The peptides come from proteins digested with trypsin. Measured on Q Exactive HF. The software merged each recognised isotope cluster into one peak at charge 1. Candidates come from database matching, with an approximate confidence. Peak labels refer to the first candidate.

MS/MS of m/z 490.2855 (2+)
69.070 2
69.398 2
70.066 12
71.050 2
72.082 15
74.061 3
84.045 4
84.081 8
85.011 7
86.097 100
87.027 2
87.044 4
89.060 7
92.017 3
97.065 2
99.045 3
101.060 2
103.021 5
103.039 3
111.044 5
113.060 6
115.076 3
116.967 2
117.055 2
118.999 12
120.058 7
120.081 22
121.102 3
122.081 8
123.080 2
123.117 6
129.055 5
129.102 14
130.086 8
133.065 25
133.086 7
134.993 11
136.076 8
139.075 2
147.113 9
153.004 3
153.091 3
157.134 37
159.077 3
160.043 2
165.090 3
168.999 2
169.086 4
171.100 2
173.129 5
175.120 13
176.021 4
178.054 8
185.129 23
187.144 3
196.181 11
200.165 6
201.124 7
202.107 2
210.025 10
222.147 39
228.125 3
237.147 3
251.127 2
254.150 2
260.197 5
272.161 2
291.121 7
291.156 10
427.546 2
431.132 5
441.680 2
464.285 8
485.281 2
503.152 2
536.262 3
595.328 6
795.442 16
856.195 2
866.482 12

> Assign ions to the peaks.
147.113 y1 +K | 260.197 y2 +I | 464.285 y4 +GF | 595.328 y5 +M | 795.442 y7 +SL | 866.482 y8 +A | 185.129 b2 +IA | 272.161 b3 +S | 129.102 y1-18 | 130.086 y1-17 | 254.150 b3-18 | 157.134 a2 | 84.081 K-17 immonium | 86.097 L/I immonium | 120.081 F immonium

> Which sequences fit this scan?
IASLMGFIK
ID confidence: very strong